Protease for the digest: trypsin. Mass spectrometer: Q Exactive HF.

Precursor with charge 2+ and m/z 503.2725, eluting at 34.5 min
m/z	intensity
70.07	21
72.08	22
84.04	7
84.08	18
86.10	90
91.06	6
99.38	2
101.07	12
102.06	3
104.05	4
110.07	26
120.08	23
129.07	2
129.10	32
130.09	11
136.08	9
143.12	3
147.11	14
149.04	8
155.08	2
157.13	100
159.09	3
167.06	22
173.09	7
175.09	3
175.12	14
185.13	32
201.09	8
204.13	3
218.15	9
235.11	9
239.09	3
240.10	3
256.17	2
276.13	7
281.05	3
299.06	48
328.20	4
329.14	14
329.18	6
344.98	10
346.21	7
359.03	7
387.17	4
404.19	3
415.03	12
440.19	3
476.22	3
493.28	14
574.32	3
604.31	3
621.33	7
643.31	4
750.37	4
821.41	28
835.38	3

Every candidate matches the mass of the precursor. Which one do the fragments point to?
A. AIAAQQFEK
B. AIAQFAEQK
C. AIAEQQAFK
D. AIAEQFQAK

Candidate D.

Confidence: confident, 99%
Assignments: y1 147.11; y2 218.15; y3 346.21; y4 493.28; y5 621.33; y6 750.37; y7 821.41; b2 185.13; b3 256.17; y1-H2O 129.10; y1-NH3 130.09; y3-H2O 328.20; y3-NH3 329.18; y5-NH3 604.31; b6-NH3 643.31; a2 157.13; int(AE-CO) 173.09; int(AE) 201.09; int(QF) 276.13; int(AEQ) 329.14; int(QFQ) 404.19; int(AEQF) 476.22; Imm-E-H2O 84.04; Imm-K-NH3 84.08; Imm-L/I 86.10; Imm-Q 101.07; Imm-E 102.06; Imm-F 120.08